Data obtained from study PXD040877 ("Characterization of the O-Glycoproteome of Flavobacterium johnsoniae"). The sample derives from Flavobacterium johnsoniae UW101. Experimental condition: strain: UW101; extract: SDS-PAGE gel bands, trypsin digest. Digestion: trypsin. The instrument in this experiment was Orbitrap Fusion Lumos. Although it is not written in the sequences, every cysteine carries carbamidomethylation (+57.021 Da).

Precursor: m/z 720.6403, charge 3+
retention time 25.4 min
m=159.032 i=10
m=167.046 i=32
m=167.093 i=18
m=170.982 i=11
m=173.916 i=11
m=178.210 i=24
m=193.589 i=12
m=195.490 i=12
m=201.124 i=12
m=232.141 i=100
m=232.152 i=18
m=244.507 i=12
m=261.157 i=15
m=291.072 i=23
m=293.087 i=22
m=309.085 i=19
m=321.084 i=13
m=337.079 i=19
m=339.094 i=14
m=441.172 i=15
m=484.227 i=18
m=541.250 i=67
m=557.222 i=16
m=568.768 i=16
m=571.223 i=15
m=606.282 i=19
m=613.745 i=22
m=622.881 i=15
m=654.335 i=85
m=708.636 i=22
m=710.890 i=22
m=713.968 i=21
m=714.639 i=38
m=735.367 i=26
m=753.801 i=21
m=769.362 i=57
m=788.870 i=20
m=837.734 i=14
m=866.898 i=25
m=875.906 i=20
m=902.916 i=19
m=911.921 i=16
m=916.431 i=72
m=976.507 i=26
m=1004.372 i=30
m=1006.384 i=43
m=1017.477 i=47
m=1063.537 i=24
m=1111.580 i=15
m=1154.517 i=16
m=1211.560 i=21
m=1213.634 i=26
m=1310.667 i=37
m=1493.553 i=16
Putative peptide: SGGDASSHEVGHTFDLGHDGR with a sodium ion in place of a proton (+21.982 Da); the site is not settled
How sure: 90%
Taxon: Flavobacterium johnsoniae
Fragment ions:
mz,ion
232.141,y(2)
484.227,y(4)
541.250,y(5)
654.335,y(6)
769.362,y(7)
916.431,y(8)
1017.477,y(9)
1211.560,y(11)
606.282,y(11)^2+
788.870,y(14)^2+
875.906,y(16)^2+
339.094,b(4)
1006.384,b(11)
753.801,b(15)^2+
568.768,y(10)-H2O^2+
866.898,y(16)-H2O^2+
902.916,y(17)-NH3^2+
321.084,b(4)-H2O
613.745,b(13)-H2O^2+
714.639,prec-H2O^3+
441.172,int SSHE